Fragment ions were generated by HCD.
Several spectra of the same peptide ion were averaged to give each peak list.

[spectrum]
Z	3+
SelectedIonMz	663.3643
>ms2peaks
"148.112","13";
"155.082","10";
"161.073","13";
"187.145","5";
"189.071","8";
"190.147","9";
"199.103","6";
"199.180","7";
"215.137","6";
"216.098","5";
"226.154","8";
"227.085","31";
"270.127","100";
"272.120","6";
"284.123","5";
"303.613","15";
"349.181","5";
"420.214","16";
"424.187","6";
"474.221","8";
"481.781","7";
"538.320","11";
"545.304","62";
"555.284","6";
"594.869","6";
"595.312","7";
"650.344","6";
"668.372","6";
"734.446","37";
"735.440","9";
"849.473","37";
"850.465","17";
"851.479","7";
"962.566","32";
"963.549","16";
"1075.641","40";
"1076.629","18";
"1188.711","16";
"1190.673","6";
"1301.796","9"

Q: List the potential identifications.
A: GMGPENTLILIDGK(+4.03)PVSSR
Conf.: 99%

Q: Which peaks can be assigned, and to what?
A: int(GP) 155.082 | a2 161.073 | int(TL-CO) 187.145 | b2 189.071 | int(GK(+4.03)) 190.147 | int(TL) 215.137 | int(NT) 216.098 | int(GPE) 284.123 | y3 349.181 | y9^2 481.781 | y10^2 538.320 | y5 545.304 | int(PENTL) 555.284 | y11^2 594.869 | y7 734.446 | y7 isotope 735.440 | y8 849.473 | y8 isotope 850.465 | y8 2nd isotope 851.479 | y9 962.566 | y10 1075.641 | y10 isotope 1076.629 | y11 1188.711 | y12 1301.796

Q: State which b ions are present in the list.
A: b2.